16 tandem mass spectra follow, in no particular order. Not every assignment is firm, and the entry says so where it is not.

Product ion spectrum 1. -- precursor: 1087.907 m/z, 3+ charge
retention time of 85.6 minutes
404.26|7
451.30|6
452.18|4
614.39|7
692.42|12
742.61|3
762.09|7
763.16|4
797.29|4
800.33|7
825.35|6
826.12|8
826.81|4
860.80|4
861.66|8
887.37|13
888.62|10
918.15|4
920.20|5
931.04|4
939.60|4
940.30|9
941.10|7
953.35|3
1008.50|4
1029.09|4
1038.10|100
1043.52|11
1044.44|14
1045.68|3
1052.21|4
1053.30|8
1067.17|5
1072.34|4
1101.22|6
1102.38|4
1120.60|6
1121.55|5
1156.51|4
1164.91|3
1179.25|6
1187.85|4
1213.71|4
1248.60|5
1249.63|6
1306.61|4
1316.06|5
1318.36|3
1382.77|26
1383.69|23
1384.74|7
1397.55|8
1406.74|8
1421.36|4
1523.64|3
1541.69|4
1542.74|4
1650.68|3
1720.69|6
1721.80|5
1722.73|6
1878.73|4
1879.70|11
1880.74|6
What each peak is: 451.30 (y1+ +K(+304.21)), 614.39 (y2+ +Y), 800.33 (y3+ +W), 887.37 (y4+ +S), 1043.52 (y6+ +GV), 1156.51 (y7+ +I), 1382.77 (y9+ +PE), 404.26 (b1+ +(+304.21)-V), 1120.60 (b9+), 1248.60 (b10+ +Q), 825.35 (b13++ +C(+57.02)QL), 940.30 (b16++ +AGT), 1053.30 (b18++ +PE), 931.04 (b16-H2O++), 1044.44 (b18-H2O++ or b18-NH3++), 1121.55 (b9+ isotope), 1383.69 (y9+ isotope)
Matches: {"(+304.21)-VSVGDSASLQC(+57.02)QLAGTPEIGVSWYK(+304.21) as its M+1 isotope": 0.85}

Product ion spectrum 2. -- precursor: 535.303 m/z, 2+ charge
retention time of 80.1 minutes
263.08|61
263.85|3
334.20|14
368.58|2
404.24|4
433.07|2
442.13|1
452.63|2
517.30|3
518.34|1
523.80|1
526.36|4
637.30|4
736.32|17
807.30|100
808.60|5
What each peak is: 263.08 (y2+ +PF), 334.20 (y3+ +A), 736.32 (b4+), 807.30 (b5+ +A), 526.36 (precursor-H2O++)
Matches: {"(+304.21)-QFGVAPF": 0.98}

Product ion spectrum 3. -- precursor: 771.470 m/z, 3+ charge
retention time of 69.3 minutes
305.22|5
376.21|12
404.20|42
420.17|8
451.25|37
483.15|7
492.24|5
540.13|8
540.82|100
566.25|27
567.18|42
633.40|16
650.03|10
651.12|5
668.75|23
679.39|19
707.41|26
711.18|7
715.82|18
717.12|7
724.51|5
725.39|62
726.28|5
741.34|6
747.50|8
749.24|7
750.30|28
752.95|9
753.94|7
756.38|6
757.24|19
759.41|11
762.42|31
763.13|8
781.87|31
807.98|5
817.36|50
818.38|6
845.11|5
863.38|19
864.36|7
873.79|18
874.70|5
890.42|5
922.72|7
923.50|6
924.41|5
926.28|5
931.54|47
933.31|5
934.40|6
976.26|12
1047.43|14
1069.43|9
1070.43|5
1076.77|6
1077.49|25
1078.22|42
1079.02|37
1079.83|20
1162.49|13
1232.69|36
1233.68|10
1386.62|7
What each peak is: 451.25 (y1+ +K(+304.21)), 566.25 (y2+ +D), 679.39 (y3+ +L), 750.30 (y4+ +A), 863.38 (y5+ +L), 1232.69 (y9+), 890.42 (y11++ +K(+304.21)N(+0.98)), 420.17 (b1+ +(+304.21)-D), 483.15 (b3++ +IK(+304.21)), 540.82 (b4++ +N(+0.98)), 633.40 (b6++ +GQ), 668.75 (b7++ +A), 725.39 (b8++ +L), 781.87 (b9++ +L), 817.36 (b10++ +A), 873.79 (b11++ +L), 931.54 (b12++ +D), 864.36 (y5+ isotope), 1233.68 (y9+ isotope)
Matches: {"(+304.21)-DIK(+304.21)N(+0.98)GQALLALDK(+304.21)": 0.98}

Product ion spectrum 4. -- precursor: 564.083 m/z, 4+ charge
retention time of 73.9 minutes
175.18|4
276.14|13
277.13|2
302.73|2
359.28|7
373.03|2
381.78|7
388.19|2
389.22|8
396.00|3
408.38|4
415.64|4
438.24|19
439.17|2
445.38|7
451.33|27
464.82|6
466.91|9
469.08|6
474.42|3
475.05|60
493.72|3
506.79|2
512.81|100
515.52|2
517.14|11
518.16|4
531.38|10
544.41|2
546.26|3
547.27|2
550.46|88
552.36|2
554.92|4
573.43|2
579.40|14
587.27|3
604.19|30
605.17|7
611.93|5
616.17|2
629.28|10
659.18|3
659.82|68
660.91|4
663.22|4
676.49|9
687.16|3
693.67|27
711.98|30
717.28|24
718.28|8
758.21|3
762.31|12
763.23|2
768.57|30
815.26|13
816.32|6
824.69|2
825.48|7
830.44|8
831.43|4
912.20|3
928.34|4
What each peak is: 175.18 (y1+ +R), 276.14 (y2+ +T), 389.22 (y3+ +L), 517.14 (y4+ +Q), 604.19 (y5+ +S), 717.28 (y6+ +I), 830.44 (y7+ +L), 415.64 (y7++), 451.33 (y8++ +A), 531.38 (y11+++ +EK(+304.21)E), 546.26 (b2+ +(+304.21)-QL), 676.49 (b6++), 711.98 (b7++ +A), 768.57 (b8++ +L), 587.27 (y5-NH3+), 762.31 (a4+), 518.16 (y4+ isotope), 605.17 (y5+ isotope), 718.28 (y6+ isotope), 831.43 (y7+ isotope)
Matches: {"(+304.21)-QLDEK(+304.21)EALISQLTR as its M+1 isotope": 0.99}

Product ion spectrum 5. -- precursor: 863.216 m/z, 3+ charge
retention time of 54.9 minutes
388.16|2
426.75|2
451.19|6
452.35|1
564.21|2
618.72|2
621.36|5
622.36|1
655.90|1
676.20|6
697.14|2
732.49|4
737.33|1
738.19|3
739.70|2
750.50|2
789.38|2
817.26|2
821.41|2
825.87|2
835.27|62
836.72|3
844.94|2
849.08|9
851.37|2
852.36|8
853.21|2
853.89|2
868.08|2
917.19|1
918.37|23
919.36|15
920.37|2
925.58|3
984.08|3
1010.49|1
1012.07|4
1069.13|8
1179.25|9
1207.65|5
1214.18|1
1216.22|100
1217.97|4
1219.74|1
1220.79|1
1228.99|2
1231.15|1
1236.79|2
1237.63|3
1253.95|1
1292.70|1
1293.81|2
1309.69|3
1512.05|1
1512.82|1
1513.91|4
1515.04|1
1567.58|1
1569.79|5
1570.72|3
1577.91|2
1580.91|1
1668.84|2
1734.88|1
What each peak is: 621.36 (y3+ +GIK(+304.21)), 750.50 (y4+ +E), 821.41 (y5+ +A), 918.37 (y6+ +P), 676.20 (y7++ +K(+304.21)), 925.58 (y12++), 852.36 (b2+ +(+304.21)-K(+304.21)D), 426.75 (b2++), 1236.79 (b6+), 835.27 (b7++ +K(+304.21)), 1012.07 (b11++), 825.87 (b7-H2O++), 622.36 (y3+ isotope), 853.21 (b2+ isotope), 919.36 (y6+ isotope)
Matches: {"(+304.21)-K(+304.21)DGTLLK(+304.21)PAEGIK(+304.21) as its M+1 isotope": 0.99}

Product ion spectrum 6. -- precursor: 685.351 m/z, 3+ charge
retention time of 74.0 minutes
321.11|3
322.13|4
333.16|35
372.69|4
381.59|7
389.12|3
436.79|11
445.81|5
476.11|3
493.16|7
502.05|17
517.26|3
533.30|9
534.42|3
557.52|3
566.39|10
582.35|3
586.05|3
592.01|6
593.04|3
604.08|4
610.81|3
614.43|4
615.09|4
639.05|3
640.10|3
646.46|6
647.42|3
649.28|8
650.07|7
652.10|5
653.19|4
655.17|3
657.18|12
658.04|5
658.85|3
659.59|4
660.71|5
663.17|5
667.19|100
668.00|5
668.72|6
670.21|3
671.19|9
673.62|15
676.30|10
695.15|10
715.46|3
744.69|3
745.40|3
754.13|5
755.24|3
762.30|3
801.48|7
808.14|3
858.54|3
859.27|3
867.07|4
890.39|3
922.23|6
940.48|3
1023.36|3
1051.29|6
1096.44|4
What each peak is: 322.13 (y2+ +FR), 695.15 (y5+ +EED), 808.14 (y6+ +I), 922.23 (y7+ +N), 1051.29 (y8+ +E), 533.30 (b1+ +(+304.21)-K(+100.02)), 604.08 (b2+ +A), 762.30 (b4+ +GT), 890.39 (b5+ +Q), 502.05 (b6++ +I), 671.19 (b9-H2O++), 436.79 (b5-H2O++ or y3+), 566.39 (y4+ or b7++), 534.42 (b1+ isotope)
Matches: {"(+304.21)-K(+100.02)AGTQIENIEEDFR": 0.90}

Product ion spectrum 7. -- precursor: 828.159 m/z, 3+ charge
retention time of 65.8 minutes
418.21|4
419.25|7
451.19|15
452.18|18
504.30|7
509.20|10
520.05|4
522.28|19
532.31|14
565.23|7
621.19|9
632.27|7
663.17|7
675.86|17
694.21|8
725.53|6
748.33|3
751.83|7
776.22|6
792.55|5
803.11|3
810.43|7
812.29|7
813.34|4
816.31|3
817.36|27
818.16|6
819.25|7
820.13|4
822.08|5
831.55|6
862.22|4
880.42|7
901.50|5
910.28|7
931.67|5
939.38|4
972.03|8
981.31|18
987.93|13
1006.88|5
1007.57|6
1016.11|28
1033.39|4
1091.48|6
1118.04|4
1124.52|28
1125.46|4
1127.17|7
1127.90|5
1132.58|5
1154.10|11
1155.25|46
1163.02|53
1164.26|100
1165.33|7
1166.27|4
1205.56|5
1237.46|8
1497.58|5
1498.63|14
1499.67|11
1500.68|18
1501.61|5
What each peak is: 451.19 (y1+ +K(+304.21)), 522.28 (y2+ +A), 621.19 (y3+ +V), 831.55 (y5+ +PL), 675.86 (y7++ +SK(+304.21)), 725.53 (y8++ +V), 987.93 (y13++), 1016.11 (y14++ +G), 452.18 (b1+ +(+304.21)-F), 509.20 (b2+ +G), 663.17 (b4+ +PG), 1033.39 (b7+ +PP(+15.99)C(+57.02)), 1132.58 (b8+ +V), 931.67 (b12++), 981.31 (b13++ +V), 504.30 (y2-H2O+), 817.36 (b10-H2O++), 972.03 (b13-H2O++)
Matches: {"(+304.21)-FGPGPP(+15.99)C(+57.02)VSK(+304.21)PLVAK(+304.21)": 0.40, "(+304.21)-FGPGP(+15.99)PC(+57.02)VSK(+304.21)PLVAK(+304.21)": 0.20, "(+304.21)-FGP(+15.99)GPPC(+57.02)VSK(+304.21)PLVAK(+304.21)": 0.15}

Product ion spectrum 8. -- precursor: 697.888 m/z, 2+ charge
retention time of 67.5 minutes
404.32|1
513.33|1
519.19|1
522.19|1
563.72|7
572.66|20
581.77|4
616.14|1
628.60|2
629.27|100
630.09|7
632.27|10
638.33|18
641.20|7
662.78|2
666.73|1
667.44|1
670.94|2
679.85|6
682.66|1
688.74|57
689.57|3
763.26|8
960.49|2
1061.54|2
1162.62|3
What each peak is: 763.26 (y8+), 632.27 (b3+ +(+304.21)-VDL), 960.49 (b7+), 1061.54 (b8+ +T), 1162.62 (b9+ +T), 688.74 (precursor-H2O++)
Matches: {"(+304.21)-VDLPGSSTTLT": 0.99}

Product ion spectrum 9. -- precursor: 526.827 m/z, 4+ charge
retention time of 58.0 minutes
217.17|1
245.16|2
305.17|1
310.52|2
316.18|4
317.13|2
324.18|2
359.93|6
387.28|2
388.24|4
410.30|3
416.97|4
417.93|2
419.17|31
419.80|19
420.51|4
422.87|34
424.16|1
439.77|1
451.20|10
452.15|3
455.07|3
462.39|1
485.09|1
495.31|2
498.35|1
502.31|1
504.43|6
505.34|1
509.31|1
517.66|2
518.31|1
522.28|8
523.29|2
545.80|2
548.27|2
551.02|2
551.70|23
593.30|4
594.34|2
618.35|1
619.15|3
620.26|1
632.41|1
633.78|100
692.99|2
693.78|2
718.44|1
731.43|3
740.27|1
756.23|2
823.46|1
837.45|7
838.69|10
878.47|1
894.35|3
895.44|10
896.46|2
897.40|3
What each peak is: 451.20 (y1+ +K(+304.21)), 522.28 (y2+ +A), 593.30 (y3+ +A), 837.45 (y5+ +PF), 692.99 (y7++ +DK(+304.21)), 619.15 (b3+ +(+304.21)-NSL), 633.78 (b6++ +VDK(+304.21)), 419.17 (b1+ or y5++), 452.15 (y1+ isotope), 523.29 (y2+ isotope), 594.34 (y3+ isotope), 620.26 (b3+ isotope)
Matches: {"(+304.21)-NSLVDK(+304.21)PFAAK(+304.21) as its M+2 isotope": 0.98}

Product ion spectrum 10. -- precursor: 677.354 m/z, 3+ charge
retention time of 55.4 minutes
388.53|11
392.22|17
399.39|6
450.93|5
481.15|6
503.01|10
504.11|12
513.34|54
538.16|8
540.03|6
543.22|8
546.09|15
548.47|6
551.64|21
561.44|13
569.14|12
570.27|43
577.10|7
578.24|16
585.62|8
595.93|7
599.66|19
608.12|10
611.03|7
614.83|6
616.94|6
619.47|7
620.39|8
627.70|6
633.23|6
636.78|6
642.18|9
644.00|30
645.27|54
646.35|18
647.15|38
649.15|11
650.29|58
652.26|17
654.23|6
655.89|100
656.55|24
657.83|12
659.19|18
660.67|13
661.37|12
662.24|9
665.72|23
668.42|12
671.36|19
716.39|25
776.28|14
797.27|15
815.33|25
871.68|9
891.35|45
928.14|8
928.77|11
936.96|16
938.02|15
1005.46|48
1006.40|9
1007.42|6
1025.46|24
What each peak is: 569.14 (y4+), 716.39 (y5+ +M(+15.99)), 815.33 (y6+ +V), 1025.46 (y8+ +PL), 513.34 (y8++), 570.27 (y9++ +N), 627.70 (y10++ +D), 392.22 (b1+ +(+304.21)-S), 645.27 (b4+ +PGV), 776.28 (b5+ +M), 891.35 (b6+ +D), 1005.46 (b7+ +N), 551.64 (b8++ +P), 657.83 (b10++ +LV), 671.36 (precursor-H2O+++), 646.35 (b4+ isotope), 1006.40 (b7+ isotope)
Matches: {"(+304.21)-SPGVMDNPLVM(+15.99)H(+15.99)QLR": 0.75}

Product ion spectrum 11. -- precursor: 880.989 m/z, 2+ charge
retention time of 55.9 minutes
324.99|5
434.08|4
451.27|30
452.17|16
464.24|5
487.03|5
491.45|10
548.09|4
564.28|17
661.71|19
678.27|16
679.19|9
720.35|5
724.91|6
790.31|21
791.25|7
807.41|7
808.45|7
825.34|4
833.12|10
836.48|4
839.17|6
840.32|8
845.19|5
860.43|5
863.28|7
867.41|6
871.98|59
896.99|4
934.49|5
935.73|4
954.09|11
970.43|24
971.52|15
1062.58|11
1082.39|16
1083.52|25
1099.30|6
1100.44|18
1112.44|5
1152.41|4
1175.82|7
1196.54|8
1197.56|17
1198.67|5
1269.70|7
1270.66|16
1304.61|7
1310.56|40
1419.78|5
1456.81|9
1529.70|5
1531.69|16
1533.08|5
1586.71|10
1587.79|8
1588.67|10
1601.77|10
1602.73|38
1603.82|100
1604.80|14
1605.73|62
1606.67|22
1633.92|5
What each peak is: 451.27 (y1+ +K(+304.21)), 564.28 (y2+ +I), 1100.44 (y6+), 1270.66 (y8+ +GL), 491.45 (b2+ +(+304.21)-GE), 548.09 (b3+ +G), 790.31 (b5+ +LE), 1082.39 (b7+ +YE), 1197.56 (b8+ +N(+0.98)), 1310.56 (b9+ +I), 1083.52 (y6-NH3+), 1196.54 (y7-NH3+), 871.98 (precursor-H2O++), 791.25 (b5+ isotope), 1198.67 (b8+ isotope)
Matches: {"(+304.21)-GEGLEYEN(+0.98)IK(+304.21)": 0.65, "(+304.21)-GEGLEYENIK(+304.21) as its M+1 isotope": 0.25}

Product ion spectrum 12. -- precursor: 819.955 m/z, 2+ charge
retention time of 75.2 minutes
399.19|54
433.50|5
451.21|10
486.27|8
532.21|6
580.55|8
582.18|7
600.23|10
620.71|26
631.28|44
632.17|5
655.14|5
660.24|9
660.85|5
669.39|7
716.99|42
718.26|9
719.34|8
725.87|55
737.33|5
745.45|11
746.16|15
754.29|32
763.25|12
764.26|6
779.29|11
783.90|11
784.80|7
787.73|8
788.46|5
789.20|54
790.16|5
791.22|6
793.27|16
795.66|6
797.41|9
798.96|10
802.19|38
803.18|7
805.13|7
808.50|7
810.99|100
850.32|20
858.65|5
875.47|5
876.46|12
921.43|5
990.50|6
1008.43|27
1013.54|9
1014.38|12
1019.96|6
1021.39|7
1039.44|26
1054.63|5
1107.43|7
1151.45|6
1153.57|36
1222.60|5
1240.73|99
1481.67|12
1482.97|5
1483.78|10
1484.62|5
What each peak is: 399.19 (y4+), 486.27 (y5+ +S), 600.23 (y6+ +N), 763.25 (y7+ +Y), 850.32 (y8+ +S), 921.43 (y9+ +A), 1008.43 (y10+ +S), 1107.43 (y11+ +V), 532.21 (b2+ +(+304.21)-QV), 631.28 (b3+ +V), 718.26 (b4+ +S), 789.20 (b5+ +A), 876.46 (b6+ +S), 1039.44 (b7+ +Y), 1153.57 (b8+ +N), 1240.73 (b9+ +S), 582.18 (y6-H2O+), 990.50 (y10-H2O+), 1021.39 (b7-H2O+), 1222.60 (b9-H2O+), 810.99 (precursor-H2O++), 632.17 (b3+ isotope), 764.26 (y7+ isotope), 790.16 (b5+ isotope)
Matches: {"(+304.21)-QVVSASYNSPIGL": 0.99}

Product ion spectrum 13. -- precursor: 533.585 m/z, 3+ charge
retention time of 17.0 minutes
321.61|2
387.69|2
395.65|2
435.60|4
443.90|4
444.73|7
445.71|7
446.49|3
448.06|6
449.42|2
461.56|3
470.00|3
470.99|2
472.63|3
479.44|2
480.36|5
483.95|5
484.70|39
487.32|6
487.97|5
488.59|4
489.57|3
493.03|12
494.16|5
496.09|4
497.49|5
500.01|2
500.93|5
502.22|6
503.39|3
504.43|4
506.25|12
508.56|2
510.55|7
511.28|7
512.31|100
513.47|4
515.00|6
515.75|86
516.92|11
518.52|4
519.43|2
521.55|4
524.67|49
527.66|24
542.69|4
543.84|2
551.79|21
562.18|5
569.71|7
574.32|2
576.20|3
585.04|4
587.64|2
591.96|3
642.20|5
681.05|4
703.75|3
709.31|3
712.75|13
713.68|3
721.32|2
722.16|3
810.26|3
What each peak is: 448.06 (y4+), 642.20 (y6+ +GH), 493.03 (b2+ +(+304.21)-ST), 709.31 (b4+ +SE), 810.26 (b5+ +T), 712.75 (b11++), 527.66 (precursor-H2O+++), 494.16 (b2+ isotope)
Matches: {"(+304.21)-STSETM(+15.99)GHSADR": 0.75}

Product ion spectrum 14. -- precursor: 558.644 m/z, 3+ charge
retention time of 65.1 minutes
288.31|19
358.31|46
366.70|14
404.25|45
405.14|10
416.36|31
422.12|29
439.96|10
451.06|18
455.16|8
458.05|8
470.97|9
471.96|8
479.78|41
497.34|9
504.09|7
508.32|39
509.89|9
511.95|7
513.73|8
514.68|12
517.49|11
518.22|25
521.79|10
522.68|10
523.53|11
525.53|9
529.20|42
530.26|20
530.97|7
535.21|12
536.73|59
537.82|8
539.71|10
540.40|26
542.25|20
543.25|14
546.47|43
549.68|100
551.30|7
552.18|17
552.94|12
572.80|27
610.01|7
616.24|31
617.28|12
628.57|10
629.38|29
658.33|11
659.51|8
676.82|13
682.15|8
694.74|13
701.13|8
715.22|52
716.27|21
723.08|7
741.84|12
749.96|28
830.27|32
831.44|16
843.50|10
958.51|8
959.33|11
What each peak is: 529.20 (y4+), 658.33 (y5+ +E), 358.31 (y6++ +G), 830.27 (y7+ +D), 404.25 (b1+ +(+304.21)-V), 616.24 (b3+ +PD), 843.50 (b5+ +VQ), 508.32 (b7++ +DG), 572.80 (b8++ +E), 629.38 (b9++ +L), 749.96 (b11++ +QL), 479.78 (y8++ or b6++), 715.22 (y6+ or b4+), 405.14 (b1+ isotope), 530.26 (y4+ isotope), 617.28 (b3+ isotope), 831.44 (y7+ isotope)
Matches: {"(+304.21)-VPDVQDGELQLR as its M+1 isotope": 0.90}

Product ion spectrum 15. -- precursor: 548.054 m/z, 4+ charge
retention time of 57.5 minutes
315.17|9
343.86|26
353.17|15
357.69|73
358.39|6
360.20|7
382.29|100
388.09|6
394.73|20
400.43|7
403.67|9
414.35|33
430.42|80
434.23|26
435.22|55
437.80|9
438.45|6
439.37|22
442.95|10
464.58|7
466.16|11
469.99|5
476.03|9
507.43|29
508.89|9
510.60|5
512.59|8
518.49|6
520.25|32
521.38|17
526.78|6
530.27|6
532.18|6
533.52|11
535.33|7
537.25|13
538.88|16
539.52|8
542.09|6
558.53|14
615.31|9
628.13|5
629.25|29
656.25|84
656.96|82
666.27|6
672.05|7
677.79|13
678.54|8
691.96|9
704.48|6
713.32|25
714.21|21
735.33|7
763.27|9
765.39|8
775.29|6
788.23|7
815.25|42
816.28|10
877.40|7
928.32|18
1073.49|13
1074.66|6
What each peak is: 666.27 (y6+), 763.27 (y7+ +P), 382.29 (y7++), 466.16 (y9++ +PA), 558.53 (y11++ +PS), 656.25 (y13++ +PV), 691.96 (y14++ +A), 735.33 (y15++ +S), 535.33 (b2+ +(+304.21)-TE), 877.40 (b6+), 1073.49 (b8+ +PV), 629.25 (b10++ +PS), 677.79 (b11++ +P), 713.32 (b12++ +A), 704.48 (b12-H2O++), 507.43 (a2+), 1074.66 (b8+ isotope)
Matches: {"(+304.21)-TELASAPVPSPAPPPEAPR as its M+1 isotope": 0.90}

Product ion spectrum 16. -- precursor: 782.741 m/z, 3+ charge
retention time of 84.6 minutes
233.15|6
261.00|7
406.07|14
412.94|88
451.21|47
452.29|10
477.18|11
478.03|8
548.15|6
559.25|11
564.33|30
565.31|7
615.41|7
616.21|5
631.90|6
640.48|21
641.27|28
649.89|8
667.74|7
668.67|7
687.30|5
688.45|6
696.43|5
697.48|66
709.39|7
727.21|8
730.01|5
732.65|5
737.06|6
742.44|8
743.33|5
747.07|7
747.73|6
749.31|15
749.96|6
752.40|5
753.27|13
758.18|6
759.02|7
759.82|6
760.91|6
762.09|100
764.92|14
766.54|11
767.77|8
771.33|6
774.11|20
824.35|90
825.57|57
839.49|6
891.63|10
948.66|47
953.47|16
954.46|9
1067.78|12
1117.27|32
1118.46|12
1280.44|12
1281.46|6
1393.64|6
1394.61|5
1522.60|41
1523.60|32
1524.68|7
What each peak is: 451.21 (y1+ +K(+304.21)), 564.33 (y2+ +L), 824.35 (y4+ +PY), 412.94 (y4++), 953.47 (y5+ +E), 477.18 (y5++), 615.41 (y7++ +YL), 1117.27 (b6+), 559.25 (b6++), 1280.44 (b7+ +Y), 641.27 (b7++), 1393.64 (b8+ +L), 697.48 (b8++), 1522.60 (b9+ +E), 762.09 (b9++), 891.63 (b11++ +PY), 948.66 (b12++ +L), 709.39 (y3-H2O+), 631.90 (b7-H2O++), 753.27 (b9-H2O++ or b9-NH3++), 452.29 (y1+ isotope), 565.31 (y2+ isotope), 954.46 (y5+ isotope), 1118.46 (b6+ isotope), 1281.46 (b7+ isotope), 1394.61 (b8+ isotope), 1523.60 (b9+ isotope)
Matches: {"(+304.21)-YEEEN(+0.98)FYLEPYLK(+304.21)": 0.90}

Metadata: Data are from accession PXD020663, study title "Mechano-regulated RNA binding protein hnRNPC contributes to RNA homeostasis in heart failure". Biological source: Homo sapiens. FASP tryptic digestion, TMTpro 16-plex or TMT 10-plex labelling, basic reversed-phase prefractionation into 10 concatenated fractions, nanoLC on C18 Orbitrap Fusion Lumos, data-dependent SPS-MS3 reporter quantitation. Proteins were subjected to digestion with trypsin. The measurements used Orbitrap Fusion Lumos as the mass spectrometer and CID for fragmentation. MS2 resolution: low (0.5 m/z tolerance).